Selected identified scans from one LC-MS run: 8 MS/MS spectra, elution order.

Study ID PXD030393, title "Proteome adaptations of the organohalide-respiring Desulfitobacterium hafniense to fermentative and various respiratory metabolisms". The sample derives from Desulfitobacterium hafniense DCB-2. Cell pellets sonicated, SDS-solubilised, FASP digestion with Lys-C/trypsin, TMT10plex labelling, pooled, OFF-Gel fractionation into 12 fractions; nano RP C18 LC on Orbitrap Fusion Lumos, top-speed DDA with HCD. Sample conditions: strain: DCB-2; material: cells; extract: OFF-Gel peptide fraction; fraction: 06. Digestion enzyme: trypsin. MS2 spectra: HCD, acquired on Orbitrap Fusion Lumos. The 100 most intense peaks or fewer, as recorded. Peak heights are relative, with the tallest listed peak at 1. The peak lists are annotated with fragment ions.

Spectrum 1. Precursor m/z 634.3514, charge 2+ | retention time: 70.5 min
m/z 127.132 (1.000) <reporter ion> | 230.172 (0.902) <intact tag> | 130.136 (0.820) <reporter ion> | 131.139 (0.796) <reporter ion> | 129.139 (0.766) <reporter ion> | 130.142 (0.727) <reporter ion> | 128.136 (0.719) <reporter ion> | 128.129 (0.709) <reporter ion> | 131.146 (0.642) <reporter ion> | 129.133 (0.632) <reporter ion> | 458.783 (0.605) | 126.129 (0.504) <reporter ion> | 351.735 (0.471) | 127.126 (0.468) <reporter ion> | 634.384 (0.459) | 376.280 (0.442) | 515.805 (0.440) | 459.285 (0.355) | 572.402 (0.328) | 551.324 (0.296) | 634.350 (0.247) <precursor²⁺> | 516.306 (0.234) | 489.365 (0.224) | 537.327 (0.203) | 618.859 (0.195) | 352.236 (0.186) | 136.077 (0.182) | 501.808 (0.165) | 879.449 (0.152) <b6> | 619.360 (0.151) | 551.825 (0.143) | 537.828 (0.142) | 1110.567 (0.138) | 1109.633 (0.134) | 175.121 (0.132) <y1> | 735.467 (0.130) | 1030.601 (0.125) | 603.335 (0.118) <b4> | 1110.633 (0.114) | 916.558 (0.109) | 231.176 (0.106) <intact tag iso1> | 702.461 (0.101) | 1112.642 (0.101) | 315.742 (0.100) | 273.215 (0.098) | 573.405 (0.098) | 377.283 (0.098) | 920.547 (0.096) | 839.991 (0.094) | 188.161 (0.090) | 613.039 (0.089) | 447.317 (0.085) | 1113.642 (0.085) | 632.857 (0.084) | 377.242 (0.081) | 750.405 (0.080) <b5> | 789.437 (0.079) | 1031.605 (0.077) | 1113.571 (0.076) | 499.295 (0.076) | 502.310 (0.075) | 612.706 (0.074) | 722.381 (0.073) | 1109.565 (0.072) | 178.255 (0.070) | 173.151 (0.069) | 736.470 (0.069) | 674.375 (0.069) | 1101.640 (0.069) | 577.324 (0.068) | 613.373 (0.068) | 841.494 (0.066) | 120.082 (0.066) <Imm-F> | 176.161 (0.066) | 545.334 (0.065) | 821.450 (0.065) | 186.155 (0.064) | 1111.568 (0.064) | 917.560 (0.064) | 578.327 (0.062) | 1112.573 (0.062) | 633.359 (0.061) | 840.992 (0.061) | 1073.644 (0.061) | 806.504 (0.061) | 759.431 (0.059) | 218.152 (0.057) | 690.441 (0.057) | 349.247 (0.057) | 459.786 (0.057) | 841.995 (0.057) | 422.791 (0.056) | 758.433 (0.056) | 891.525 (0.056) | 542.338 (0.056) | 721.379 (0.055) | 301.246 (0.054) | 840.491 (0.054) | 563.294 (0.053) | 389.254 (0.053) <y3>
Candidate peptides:
  (tmt)-NSATFELTR, probable
Modifications: a TMT 6/10/11-plex tag on the N-terminus
Elemental formula: C52[13C]4H91N14[15N]O18
Monoisotopic mass: 1266.6771 Da
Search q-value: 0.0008
Order not shown by the fragments: N1-T4, L7-T8

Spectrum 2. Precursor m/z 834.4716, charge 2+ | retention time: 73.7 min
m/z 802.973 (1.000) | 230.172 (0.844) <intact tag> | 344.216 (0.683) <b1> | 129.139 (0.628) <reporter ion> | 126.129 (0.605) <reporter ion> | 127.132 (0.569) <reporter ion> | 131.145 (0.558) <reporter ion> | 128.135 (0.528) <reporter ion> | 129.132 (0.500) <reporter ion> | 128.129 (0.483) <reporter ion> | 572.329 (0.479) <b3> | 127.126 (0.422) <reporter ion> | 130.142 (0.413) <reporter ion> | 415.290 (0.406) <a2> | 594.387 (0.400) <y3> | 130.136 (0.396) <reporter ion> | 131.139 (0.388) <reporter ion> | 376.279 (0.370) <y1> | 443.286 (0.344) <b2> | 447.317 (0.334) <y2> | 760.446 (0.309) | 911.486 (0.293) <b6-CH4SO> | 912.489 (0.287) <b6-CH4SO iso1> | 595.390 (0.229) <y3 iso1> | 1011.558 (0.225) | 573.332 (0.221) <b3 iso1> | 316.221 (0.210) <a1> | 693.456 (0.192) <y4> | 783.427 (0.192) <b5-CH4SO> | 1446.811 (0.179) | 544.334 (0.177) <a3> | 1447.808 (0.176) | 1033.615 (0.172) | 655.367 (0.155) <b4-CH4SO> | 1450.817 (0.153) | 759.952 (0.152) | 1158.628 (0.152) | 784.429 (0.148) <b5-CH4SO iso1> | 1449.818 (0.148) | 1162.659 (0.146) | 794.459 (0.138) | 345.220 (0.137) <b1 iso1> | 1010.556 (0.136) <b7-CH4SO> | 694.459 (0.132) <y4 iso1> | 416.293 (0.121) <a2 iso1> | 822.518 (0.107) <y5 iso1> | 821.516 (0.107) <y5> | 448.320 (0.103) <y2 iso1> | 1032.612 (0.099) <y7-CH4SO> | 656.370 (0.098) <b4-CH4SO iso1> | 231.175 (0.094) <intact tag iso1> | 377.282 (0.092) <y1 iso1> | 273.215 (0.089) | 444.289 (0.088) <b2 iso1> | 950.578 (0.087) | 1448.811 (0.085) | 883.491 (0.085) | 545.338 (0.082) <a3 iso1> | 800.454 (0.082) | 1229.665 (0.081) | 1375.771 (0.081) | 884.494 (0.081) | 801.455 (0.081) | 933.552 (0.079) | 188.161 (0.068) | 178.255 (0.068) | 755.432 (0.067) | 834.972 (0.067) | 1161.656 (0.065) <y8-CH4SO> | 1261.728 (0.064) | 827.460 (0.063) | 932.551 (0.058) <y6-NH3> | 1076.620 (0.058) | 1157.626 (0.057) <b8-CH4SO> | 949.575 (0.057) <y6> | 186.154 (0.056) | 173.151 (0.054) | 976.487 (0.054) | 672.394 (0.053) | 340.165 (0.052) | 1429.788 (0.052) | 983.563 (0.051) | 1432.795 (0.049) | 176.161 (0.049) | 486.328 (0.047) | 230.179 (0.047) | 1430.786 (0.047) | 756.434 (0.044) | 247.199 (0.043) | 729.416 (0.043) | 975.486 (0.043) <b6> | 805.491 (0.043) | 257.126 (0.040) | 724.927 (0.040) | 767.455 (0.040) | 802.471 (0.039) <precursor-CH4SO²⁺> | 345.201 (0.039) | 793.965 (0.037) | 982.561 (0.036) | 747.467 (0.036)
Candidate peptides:
  (tmt)-NVEM(ox)QQVFAK(tmt), secure
Modifications: a TMT 6/10/11-plex tag on the N-terminus, oxidation on M4 and a TMT 6/10/11-plex tag on K10
Elemental formula: C68[13C]8H124N16[15N]2O21S
Monoisotopic mass: 1666.9118 Da
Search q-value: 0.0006
Order not shown by the fragments: none

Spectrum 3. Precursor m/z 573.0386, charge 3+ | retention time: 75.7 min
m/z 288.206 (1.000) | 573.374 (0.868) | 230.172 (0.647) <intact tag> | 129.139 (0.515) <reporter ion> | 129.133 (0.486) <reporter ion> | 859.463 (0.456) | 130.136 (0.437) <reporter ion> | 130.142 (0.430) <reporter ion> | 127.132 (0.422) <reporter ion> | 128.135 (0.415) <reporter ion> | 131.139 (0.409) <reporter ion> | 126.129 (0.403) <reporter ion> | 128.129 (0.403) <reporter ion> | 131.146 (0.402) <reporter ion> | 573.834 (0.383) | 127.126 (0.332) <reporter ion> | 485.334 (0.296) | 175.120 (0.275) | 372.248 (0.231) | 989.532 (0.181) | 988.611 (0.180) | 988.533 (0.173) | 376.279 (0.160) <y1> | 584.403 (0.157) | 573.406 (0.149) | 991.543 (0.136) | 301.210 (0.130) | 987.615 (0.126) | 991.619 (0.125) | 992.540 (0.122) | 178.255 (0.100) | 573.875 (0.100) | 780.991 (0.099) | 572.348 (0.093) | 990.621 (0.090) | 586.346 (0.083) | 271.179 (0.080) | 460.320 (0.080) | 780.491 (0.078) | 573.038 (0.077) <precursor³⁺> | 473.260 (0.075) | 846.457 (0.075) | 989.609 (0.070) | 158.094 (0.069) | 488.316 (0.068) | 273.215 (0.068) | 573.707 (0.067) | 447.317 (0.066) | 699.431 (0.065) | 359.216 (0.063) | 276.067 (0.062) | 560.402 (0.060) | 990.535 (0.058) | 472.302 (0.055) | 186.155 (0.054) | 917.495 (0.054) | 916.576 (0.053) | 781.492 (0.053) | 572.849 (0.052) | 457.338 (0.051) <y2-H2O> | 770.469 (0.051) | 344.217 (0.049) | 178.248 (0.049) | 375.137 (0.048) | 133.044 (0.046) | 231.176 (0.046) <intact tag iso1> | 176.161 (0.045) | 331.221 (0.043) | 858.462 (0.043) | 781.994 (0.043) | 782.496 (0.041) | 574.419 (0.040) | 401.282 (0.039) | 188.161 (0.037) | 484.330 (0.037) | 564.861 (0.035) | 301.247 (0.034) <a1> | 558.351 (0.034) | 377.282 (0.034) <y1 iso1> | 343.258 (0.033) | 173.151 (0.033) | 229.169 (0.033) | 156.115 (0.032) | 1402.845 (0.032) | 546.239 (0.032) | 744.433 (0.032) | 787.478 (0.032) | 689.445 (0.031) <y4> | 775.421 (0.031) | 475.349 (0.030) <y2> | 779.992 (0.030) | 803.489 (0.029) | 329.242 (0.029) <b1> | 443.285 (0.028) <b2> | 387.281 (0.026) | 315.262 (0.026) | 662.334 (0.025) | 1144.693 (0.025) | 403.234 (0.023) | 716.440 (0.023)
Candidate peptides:
  (tmt)-VNK(tmt)VEDVVK(tmt), probable
Modifications: a TMT 6/10/11-plex tag on the N-terminus, a TMT 6/10/11-plex tag on K3 and a TMT 6/10/11-plex tag on K9
Elemental formula: C69[13C]12H140N15[15N]3O21
Monoisotopic mass: 1716.0754 Da
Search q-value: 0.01
Order not shown by the fragments: K3-E5, D6-V7

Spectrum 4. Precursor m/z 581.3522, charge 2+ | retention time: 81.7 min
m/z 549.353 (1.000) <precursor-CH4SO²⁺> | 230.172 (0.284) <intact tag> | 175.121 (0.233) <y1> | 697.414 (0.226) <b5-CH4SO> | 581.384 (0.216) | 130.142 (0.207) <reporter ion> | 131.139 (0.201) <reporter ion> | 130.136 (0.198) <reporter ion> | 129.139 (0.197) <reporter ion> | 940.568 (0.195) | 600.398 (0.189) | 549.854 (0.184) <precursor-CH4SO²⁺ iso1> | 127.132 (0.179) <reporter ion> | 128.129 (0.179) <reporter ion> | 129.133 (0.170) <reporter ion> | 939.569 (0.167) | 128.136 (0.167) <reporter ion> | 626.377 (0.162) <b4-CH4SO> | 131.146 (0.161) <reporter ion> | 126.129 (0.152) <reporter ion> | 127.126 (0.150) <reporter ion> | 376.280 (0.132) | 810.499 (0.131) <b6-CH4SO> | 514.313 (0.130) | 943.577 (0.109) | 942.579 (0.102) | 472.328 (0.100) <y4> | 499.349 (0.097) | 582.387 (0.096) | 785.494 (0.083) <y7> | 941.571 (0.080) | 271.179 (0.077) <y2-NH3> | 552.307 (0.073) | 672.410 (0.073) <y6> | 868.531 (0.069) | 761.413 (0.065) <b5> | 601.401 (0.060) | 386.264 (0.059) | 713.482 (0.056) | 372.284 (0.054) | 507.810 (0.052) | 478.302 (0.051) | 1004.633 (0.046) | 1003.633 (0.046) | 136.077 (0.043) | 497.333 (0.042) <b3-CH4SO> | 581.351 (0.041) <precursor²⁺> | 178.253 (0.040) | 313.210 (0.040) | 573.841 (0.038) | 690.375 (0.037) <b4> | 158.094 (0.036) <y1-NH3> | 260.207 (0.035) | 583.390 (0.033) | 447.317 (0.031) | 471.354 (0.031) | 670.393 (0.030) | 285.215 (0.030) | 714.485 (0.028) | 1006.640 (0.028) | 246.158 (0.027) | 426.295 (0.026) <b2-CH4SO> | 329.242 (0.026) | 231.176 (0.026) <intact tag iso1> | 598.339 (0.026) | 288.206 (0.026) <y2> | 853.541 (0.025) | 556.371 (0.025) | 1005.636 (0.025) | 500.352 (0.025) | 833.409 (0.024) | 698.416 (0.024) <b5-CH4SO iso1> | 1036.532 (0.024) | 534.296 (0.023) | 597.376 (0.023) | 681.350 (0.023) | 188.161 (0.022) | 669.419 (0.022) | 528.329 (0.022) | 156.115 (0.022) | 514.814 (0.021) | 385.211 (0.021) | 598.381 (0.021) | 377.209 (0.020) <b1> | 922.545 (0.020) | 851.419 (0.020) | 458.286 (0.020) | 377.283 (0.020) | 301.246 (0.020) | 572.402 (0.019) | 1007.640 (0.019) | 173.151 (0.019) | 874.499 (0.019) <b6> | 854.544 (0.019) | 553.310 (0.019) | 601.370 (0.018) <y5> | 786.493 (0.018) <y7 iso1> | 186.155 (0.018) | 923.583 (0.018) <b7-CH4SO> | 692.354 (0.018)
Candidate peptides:
  (tmt)-M(ox)LAEAIIR, probable
Modifications: a TMT 6/10/11-plex tag on the N-terminus and oxidation on M1
Elemental formula: C48[13C]4H93N12[15N]O14S
Monoisotopic mass: 1160.6790 Da
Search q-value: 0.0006
Order not shown by the fragments: none

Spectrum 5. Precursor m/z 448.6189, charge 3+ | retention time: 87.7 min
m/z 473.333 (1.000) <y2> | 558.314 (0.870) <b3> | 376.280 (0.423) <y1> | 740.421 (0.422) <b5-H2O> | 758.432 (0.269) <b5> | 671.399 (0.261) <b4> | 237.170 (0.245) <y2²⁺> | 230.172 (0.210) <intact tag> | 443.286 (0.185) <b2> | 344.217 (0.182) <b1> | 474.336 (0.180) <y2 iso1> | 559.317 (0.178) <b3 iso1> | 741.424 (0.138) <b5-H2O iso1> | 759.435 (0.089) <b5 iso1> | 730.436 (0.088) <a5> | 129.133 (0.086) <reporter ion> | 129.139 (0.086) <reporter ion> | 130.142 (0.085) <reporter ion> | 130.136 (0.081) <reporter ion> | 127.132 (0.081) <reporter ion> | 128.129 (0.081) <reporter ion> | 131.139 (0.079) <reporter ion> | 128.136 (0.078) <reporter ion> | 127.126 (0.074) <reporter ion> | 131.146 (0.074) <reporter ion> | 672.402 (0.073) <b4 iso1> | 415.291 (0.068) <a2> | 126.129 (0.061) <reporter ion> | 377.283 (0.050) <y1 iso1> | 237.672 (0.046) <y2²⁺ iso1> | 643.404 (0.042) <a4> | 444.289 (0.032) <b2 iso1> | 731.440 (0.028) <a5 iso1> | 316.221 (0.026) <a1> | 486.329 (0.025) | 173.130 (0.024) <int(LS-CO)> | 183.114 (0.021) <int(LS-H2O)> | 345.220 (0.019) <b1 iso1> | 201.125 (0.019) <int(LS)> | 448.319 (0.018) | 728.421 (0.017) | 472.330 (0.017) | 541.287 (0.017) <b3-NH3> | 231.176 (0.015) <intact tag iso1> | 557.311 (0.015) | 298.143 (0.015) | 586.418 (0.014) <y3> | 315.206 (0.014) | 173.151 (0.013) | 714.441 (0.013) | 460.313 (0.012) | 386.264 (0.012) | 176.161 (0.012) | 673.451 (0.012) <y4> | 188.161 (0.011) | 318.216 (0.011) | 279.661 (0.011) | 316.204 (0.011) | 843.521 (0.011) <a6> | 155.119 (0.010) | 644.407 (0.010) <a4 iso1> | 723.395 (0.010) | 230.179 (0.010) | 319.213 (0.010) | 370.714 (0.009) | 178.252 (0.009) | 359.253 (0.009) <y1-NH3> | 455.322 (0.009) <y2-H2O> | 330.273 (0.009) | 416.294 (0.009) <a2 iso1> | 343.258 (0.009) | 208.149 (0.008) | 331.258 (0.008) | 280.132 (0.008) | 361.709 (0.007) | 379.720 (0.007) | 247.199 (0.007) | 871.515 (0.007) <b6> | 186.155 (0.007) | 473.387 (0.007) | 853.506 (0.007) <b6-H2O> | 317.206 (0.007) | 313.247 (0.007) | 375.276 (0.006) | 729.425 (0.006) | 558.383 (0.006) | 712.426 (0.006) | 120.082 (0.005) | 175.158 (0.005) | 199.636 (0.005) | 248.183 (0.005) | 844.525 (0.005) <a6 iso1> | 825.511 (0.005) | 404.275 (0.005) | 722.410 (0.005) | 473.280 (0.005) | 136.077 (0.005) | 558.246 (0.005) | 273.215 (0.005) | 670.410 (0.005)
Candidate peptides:
  (tmt)-NVDLSLPK(tmt), secure
Modifications: a TMT 6/10/11-plex tag on the N-terminus and a TMT 6/10/11-plex tag on K8
Elemental formula: C55[13C]8H108N12[15N]2O17
Monoisotopic mass: 1342.8226 Da
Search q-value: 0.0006
Order not shown by the fragments: none

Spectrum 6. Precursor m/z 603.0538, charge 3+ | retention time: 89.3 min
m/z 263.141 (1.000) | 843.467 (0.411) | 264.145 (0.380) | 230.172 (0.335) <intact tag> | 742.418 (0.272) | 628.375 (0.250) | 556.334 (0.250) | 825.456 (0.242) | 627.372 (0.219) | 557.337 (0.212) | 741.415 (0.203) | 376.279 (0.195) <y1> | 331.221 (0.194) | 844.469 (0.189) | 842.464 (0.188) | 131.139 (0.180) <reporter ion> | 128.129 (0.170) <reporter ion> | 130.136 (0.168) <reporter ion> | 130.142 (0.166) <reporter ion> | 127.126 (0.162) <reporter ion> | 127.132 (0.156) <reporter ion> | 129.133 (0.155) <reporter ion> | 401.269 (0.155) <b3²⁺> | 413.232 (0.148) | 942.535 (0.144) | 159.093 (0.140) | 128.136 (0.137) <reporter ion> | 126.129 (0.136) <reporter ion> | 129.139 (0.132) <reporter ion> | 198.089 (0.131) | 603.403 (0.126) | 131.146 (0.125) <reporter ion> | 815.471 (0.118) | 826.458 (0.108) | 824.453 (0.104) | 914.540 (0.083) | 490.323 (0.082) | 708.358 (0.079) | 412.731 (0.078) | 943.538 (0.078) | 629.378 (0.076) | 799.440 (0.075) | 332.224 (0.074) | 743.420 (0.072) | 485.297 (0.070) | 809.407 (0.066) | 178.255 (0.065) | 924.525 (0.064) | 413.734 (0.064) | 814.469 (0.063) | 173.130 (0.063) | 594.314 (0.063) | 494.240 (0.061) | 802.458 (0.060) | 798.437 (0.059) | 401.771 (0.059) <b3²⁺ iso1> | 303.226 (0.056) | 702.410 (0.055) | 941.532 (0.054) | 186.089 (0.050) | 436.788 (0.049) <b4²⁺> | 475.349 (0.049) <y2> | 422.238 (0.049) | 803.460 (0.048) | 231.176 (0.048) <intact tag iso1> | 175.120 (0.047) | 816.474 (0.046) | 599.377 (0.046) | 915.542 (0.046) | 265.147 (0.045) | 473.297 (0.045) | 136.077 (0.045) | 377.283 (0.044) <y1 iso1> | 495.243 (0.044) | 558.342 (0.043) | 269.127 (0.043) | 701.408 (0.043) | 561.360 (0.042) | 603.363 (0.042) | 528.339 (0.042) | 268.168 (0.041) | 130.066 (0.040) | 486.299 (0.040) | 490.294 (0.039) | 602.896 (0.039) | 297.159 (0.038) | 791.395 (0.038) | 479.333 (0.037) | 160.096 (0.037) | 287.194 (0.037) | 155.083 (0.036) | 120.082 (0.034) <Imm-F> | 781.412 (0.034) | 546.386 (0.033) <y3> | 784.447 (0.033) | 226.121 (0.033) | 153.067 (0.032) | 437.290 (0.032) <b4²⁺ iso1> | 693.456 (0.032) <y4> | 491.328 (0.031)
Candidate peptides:
  (tmt)-K(tmt)VDAIEFAVK(tmt), probable
Modifications: a TMT 6/10/11-plex tag on the N-terminus, a TMT 6/10/11-plex tag on K1 and a TMT 6/10/11-plex tag on K10
Elemental formula: C76[13C]12H146N15[15N]3O21
Monoisotopic mass: 1806.1224 Da
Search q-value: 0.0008
Order not shown by the fragments: K1-D3, I5-E6

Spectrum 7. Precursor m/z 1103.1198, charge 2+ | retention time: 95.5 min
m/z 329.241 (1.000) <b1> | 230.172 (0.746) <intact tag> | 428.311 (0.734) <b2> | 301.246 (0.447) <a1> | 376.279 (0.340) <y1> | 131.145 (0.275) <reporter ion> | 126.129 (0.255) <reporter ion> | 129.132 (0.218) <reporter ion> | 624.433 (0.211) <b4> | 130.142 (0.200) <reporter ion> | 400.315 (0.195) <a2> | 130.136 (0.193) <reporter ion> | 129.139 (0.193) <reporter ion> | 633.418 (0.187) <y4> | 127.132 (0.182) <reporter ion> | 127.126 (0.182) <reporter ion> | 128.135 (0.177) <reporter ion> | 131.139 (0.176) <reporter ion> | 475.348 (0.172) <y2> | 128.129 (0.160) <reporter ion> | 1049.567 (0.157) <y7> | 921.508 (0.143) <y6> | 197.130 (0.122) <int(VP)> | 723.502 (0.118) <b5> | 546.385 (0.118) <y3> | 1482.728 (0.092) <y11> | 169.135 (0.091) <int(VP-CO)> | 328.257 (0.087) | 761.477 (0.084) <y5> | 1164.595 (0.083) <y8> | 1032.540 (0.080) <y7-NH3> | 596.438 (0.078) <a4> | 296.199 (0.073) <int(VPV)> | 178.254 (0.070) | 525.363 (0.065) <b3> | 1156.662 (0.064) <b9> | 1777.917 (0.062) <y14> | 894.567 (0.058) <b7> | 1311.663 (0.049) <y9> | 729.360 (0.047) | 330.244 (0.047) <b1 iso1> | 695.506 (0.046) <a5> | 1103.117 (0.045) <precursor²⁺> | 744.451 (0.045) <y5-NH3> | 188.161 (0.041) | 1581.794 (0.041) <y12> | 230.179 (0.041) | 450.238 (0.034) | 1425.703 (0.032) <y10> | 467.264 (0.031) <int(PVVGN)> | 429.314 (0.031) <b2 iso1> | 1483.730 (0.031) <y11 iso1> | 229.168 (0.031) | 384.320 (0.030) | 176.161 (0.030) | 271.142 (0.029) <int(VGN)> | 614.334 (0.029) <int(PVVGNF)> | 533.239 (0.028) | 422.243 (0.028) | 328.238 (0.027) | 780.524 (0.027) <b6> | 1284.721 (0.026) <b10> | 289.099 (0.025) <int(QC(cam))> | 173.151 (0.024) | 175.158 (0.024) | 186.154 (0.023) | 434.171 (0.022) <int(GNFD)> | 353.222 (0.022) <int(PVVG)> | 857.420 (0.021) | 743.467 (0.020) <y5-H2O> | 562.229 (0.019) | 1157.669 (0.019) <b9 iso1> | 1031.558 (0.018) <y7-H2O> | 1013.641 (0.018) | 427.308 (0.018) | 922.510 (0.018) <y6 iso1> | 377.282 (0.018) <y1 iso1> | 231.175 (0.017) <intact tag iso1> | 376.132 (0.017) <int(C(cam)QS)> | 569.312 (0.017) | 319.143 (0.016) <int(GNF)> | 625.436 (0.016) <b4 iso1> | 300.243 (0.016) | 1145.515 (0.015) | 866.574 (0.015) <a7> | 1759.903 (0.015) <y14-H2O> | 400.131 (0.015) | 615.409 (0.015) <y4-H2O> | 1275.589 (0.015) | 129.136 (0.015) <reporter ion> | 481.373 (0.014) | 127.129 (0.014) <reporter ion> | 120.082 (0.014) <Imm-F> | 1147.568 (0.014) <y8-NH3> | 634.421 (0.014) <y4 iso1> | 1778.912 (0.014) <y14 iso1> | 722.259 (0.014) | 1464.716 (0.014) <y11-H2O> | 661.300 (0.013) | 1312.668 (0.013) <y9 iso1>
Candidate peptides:
  (tmt)-VVPVVGNFDQC(cam)QSAVK(tmt), secure
Modifications: a TMT 6/10/11-plex tag on the N-terminus, carbamidomethylation on C11 and a TMT 6/10/11-plex tag on K16
Elemental formula: C92[13C]8H163N23[15N]2O28S
Monoisotopic mass: 2204.2029 Da
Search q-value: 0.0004
Order not shown by the fragments: none

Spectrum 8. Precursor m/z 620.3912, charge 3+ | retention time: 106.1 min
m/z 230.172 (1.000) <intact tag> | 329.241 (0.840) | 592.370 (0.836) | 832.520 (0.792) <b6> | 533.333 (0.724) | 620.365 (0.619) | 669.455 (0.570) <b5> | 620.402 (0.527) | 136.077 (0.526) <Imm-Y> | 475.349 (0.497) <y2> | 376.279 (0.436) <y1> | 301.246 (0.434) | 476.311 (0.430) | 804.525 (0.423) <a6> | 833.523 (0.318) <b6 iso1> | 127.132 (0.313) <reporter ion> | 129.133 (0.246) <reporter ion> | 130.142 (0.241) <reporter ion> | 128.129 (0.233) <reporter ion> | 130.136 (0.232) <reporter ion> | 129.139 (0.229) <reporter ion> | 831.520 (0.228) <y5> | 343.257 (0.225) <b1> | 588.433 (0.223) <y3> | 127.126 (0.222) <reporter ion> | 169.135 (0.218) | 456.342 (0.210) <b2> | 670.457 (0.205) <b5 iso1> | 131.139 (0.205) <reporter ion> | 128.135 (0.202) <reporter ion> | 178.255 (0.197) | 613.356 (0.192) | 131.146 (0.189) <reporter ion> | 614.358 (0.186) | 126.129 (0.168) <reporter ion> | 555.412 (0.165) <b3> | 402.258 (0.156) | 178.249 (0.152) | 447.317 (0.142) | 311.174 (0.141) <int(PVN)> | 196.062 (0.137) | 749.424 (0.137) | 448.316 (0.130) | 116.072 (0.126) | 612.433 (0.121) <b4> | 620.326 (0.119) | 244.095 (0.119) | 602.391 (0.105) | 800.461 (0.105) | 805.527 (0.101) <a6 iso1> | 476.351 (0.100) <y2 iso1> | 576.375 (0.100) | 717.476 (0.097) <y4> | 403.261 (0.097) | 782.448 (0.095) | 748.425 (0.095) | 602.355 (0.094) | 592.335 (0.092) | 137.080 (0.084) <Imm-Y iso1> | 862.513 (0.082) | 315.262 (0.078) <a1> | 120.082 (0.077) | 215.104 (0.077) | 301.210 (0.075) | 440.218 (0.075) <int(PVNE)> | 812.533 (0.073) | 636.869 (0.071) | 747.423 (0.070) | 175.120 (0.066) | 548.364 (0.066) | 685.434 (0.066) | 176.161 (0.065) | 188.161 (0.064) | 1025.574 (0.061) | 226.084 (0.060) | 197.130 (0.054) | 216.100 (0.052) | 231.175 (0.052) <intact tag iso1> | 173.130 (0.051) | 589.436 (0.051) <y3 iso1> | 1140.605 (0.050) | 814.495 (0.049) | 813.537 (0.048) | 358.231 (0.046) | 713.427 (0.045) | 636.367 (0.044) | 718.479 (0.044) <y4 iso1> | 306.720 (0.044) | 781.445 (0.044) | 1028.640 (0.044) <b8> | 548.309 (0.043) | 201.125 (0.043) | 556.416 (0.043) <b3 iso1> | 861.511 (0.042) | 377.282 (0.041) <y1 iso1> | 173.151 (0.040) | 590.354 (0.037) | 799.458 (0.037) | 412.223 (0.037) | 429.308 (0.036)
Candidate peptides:
  (tmt)-IIVGGYPVNEIVK(tmt), secure
Modifications: a TMT 6/10/11-plex tag on the N-terminus and a TMT 6/10/11-plex tag on K13
Elemental formula: C82[13C]8H149N17[15N]2O22
Monoisotopic mass: 1858.1334 Da
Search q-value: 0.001
Order not shown by the fragments: P7-V8